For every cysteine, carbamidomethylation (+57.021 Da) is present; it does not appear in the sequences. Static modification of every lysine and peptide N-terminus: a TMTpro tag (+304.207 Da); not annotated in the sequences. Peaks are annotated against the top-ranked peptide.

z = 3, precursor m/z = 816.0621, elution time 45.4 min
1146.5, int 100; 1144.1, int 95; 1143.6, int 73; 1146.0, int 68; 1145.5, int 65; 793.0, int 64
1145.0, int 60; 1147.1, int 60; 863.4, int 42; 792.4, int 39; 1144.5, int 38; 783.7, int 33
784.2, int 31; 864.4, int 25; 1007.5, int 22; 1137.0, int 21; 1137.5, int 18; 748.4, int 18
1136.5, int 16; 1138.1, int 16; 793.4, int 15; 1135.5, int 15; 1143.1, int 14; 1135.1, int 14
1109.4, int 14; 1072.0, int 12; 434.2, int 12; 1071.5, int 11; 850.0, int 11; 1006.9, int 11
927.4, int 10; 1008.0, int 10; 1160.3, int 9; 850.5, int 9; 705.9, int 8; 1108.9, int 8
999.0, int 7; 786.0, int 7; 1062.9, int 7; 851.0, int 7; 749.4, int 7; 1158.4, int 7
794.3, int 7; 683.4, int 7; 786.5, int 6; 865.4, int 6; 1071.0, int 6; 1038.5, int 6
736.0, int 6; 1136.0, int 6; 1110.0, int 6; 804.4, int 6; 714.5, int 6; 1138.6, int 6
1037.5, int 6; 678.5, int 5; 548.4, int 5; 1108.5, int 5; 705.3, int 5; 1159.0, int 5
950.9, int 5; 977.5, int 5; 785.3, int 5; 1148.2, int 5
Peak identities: 434.2 y3 or b1, 748.4 y6 or b4, 792.4 y10^2, 850.0 y11^2 or b9^2, 863.4 b5, 864.4 b5 M+1, 927.4 y13^2, 977.5 b6, 1006.9 y14^2 or b12^2, 1037.5 y8, 1071.0 b13^2, 1136.5 b14^2
Proposed peptide: ECGPDNKCESNLQMR
Match confidence: 0.90
Mods: only the fixed ones
Formula: C86[13C]14H166N26[15N]4O34S3
Calculated mass: 2445.1696 Da
Protein match: Integrin alpha-3 (ITGA3, P26006)
Species: Homo sapiens
Precursor neutral mass: 2445.164 Da

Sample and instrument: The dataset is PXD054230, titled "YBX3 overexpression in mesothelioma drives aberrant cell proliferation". Organism(s): Homo sapiens. The sample: material: cultured cells; mixed conditions: mesothelioma patient-derived cell lines 7T, 8T, 13T and healthy primary control cells. Peptides were generated by digestion with trypsin. Precursors were fragmented using CID; instrument: Orbitrap Fusion Lumos. Fragment tolerance: 0.5 m/z.